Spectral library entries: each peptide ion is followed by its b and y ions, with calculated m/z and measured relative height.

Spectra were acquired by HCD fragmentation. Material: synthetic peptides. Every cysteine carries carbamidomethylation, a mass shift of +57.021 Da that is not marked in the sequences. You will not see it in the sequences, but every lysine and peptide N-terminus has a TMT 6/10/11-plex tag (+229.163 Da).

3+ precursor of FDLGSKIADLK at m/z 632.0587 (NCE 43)
- 376.276(44) y1
- 377.239(18) b1
- 489.360(100) y2
- 492.266(82) b2
- 553.834(21) b6++
- 573.387(4) y6++
- 604.387(18) y3
- 605.350(12) b3
- 610.376(8) b7++
- 616.903(6) y7++
- 645.413(14) y8++
- 662.371(10) b4
- 675.424(30) y4
- 701.955(26) y9++
- 703.408(55) b9++
- 749.403(9) b5
- 759.469(11) y10++
- 759.950(9) b10++
- 788.508(11) y5
- 1106.661(3) b6
- 1290.782(2) b8
- 1405.809(2) b9

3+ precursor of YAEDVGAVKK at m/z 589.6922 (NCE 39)
- 367.270(8) y2++
- 376.276(35) y1
- 393.234(36) b1
- 416.805(14) y3++
- 452.323(11) y4++
- 464.271(17) b2
- 480.834(25) y5++
- 530.368(100) y6++
- 587.882(20) y7++
- 593.313(18) b3
- 652.403(15) y8++
- 687.922(35) y9++
- 696.400(11) b9++
- 708.340(67) b4
- 733.534(13) y2
- 832.602(5) y3
- 864.430(9) b6
- 935.467(10) b7
- 960.661(11) y5
- 1034.536(6) b8
- 1059.729(2) y6
- 1174.756(2) y7

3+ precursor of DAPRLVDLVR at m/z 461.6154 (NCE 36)
- 175.119(38) y1
- 274.187(3) y2
- 335.198(15) b4++
- 345.197(27) b1
- 387.271(36) y3
- 391.740(2) b5++
- 416.234(22) b2
- 435.780(1) y7++
- 441.274(4) b6++
- 484.306(5) y8++
- 498.787(100) b7++
- 502.298(22) y4
- 513.287(1) b3
- 519.825(45) y9++
- 555.329(27) b8++
- 601.367(15) y5
- 604.864(12) b9++
- 714.451(12) y6
- 996.568(1) b7

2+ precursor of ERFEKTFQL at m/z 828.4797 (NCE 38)
- 359.213(29) b1
- 515.314(29) b2
- 574.845(28) b5++
- 625.369(36) b6++
- 649.377(45) y8++
- 662.382(6) b3
- 698.903(65) b7++
- 762.932(100) b8++
- 791.425(56) b4
- 865.534(31) y5
- 994.577(10) y6
- 1141.646(24) y7
- 1249.730(5) b6

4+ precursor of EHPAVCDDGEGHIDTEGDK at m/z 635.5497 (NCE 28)
- 248.639(6) b2++
- 274.666(1) y3++
- 297.166(13) b3++
- 332.684(89) b4++
- 359.213(7) b1
- 376.276(18) y1
- 382.219(44) b5++
- 462.234(16) b6++
- 491.303(9) y2
- 496.272(100) b2
- 503.766(1) y7++
- 511.891(44) b12+++
- 519.747(8) b7++
- 548.324(42) y3
- 549.586(14) b13+++
- 572.296(6) y8++
- 577.261(10) b8++
- 587.928(40) b14+++
- 592.923(7) y14+++
- 600.807(8) y9++
- 605.772(2) b9++
- 621.611(10) b15+++
- 625.946(6) y15+++
- 664.362(12) b4
- 664.625(18) b16+++
- 670.293(9) b10++
- 677.367(16) y4
- 681.976(69) y17+++
- 683.632(4) b17+++
- 693.839(16) y11++
- 698.804(13) b11++
- 721.974(5) b18+++
- 751.352(15) y12++
- 763.430(9) b5
- 767.333(12) b12++
- 778.414(23) y5
- 808.865(23) y13++
- 881.389(4) b14++
- 888.881(45) y14++
- 893.441(40) y6
- 938.415(38) y15++
- 973.934(4) y16++
- 1006.525(11) y7

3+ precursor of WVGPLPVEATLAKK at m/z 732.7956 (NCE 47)
- 376.276(33) y1
- 402.789(4) y3++
- 416.250(100) b1
- 459.331(4) y4++
- 509.855(3) y5++
- 515.318(38) b2
- 545.373(4) y6++
- 572.339(70) b3
- 609.895(4) y7++
- 659.429(2) y8++
- 669.392(5) b4
- 707.955(7) y9++
- 733.534(12) y2
- 782.476(34) b5
- 804.571(14) y3
- 917.655(6) y4
- 978.597(2) b7
- 1018.703(4) y5
- 1089.740(4) y6
- 1218.782(3) y7
- 1317.851(1) y8
- 1414.903(3) y9

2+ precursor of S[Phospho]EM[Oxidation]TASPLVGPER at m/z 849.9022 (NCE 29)
- 175.119(69) y1
- 397.169(53) b1
- 401.214(18) y3
- 458.236(100) y4
- 526.211(20) b2
- 557.304(28) y5
- 670.388(10) y6
- 767.441(92) y7
- 854.473(40) y8
- 925.510(66) y9
- 1026.558(37) y10
- 1241.569(22) b9
- 1302.636(14) y12

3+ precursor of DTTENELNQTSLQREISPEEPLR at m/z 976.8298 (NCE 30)
- 175.119(29) y1
- 345.197(24) b1
- 385.256(59) y3
- 446.245(6) b2
- 514.298(47) y4
- 547.292(6) b3
- 676.335(18) b4
- 740.394(18) y6
- 777.418(6) y13++
- 790.378(6) b5
- 827.426(18) y7
- 919.421(29) b6
- 930.468(6) b14++
- 940.510(24) y8
- 948.992(6) y16++
- 994.990(18) b15++
- 1005.534(29) y17++
- 1032.505(18) b7
- 1051.532(24) b16++
- 1069.552(12) y9
- 1095.048(29) b17++
- 1127.077(29) y19++
- 1146.548(12) b8
- 1191.598(12) y20++
- 1208.095(76) b19++
- 1242.122(18) y21++
- 1272.617(100) b20++
- 1292.646(35) y22++
- 1377.685(24) b22++

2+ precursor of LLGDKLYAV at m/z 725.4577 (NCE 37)
- 189.123(2) y2
- 343.254(80) b1
- 352.187(1) y3
- 456.338(37) b2
- 493.326(42) b5++
- 513.360(8) b3
- 549.868(70) b6++
- 628.387(77) b4
- 631.400(100) b7++
- 666.918(54) b8++
- 822.529(40) y5
- 937.556(3) y6
- 985.645(2) b5
- 994.577(24) y7
- 1107.661(31) y8

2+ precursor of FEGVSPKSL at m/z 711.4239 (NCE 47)
- 219.134(1) y2
- 377.239(71) b1
- 506.281(63) b2
- 563.303(100) b3
- 576.392(10) y3
- 602.361(3) b7++
- 662.371(43) b4
- 673.445(56) y4
- 749.403(26) b5
- 760.477(20) y5
- 859.545(2) y6
- 916.567(6) y7
- 1045.609(4) y8

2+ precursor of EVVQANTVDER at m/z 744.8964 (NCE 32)
- 175.119(38) y1
- 304.162(100) y2
- 359.213(41) b1
- 419.188(6) y3
- 458.281(33) b2
- 518.257(3) y4
- 557.350(29) b3
- 619.305(5) y5
- 685.408(25) b4
- 733.348(6) y6
- 756.445(18) b5
- 804.385(14) y7
- 870.488(12) b6
- 932.443(18) y8
- 971.536(10) b7
- 1031.512(23) y9
- 1070.604(7) b8
- 1130.580(22) y10
- 1185.631(43) b9
- 1314.674(12) b10

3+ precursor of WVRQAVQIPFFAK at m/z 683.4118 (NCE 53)
- 336.213(68) b3++
- 371.228(3) y4++
- 376.276(86) y1
- 400.242(33) b4++
- 416.250(100) b1
- 435.761(41) b5++
- 447.313(69) y2
- 485.295(19) b6++
- 515.318(49) b2
- 540.326(1) y7++
- 549.325(27) b7++
- 594.381(36) y3
- 654.393(52) b9++
- 671.419(26) b3
- 741.450(13) y4
- 767.459(3) y11++
- 799.478(8) b4
- 838.502(10) y5
- 870.515(11) b5
- 951.586(2) y6
- 969.583(12) b6
- 1097.642(8) b7

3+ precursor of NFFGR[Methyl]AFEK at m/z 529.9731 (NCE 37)
- 326.697(9) y3++
- 344.213(56) b1
- 376.276(93) y1
- 433.248(36) b5++
- 447.274(4) y5++
- 468.766(8) b6++
- 475.785(9) y6++
- 491.282(76) b2
- 505.318(100) y2
- 542.300(6) b7++
- 549.319(17) y7++
- 606.822(29) b8++
- 622.853(37) y8++
- 638.350(47) b3
- 652.387(86) y3
- 695.371(53) b4
- 723.424(89) y4